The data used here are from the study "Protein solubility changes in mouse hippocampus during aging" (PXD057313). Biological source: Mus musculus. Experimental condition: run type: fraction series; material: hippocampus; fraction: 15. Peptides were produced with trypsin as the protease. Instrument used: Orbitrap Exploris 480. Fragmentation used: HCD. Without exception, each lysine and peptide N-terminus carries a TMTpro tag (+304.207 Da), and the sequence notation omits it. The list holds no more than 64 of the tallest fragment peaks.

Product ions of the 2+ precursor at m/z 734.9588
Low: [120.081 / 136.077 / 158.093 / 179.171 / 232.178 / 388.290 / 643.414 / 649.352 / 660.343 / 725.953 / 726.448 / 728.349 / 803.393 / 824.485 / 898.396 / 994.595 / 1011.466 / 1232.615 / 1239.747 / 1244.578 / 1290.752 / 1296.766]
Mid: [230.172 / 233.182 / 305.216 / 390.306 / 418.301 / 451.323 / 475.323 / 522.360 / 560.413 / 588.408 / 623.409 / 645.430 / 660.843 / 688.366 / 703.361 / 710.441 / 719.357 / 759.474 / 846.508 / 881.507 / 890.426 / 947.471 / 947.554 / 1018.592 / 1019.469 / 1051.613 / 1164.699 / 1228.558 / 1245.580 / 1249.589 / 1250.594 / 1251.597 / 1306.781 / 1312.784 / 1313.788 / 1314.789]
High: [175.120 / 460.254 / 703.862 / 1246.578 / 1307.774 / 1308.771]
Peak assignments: 451.323 = y1, 522.360 = y2, 623.409 = y3, 710.441 = y4, 824.485 = y5, 881.507 = y6, 994.595 = y7, 1051.613 = y8, 418.301 = b1, 475.323 = b2, 588.408 = b3, 645.430 = b4, 759.474 = b5, 846.508 = b6, 947.554 = b7, 1018.592 = b8, 390.306 = a1, 560.413 = a3, 725.953 = p-H2O^2, 726.448 = p-NH3^2, 305.216 = cleaved tag
First choice: LGLGNSTAK - 99%
Mods: only the fixed ones | Elemental formula: C52[13C]14H115N13[15N]4O19 | Monoisotopic mass: 1467.8906 Da | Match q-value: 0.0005 | Taxon: Mus musculus | Measured neutral mass: 1467.903 Da | Residues whose order the peaks leave open: none
Another precursor seems to contribute: M[Oxidation]ESDLDVADR, 2+, precursor 735.86. Ions: 175.120 = y1, 460.254 = y4, 688.366 = y6, 803.393 = y7, 890.426 = y8, 1011.466 = b6, 1019.469 = y9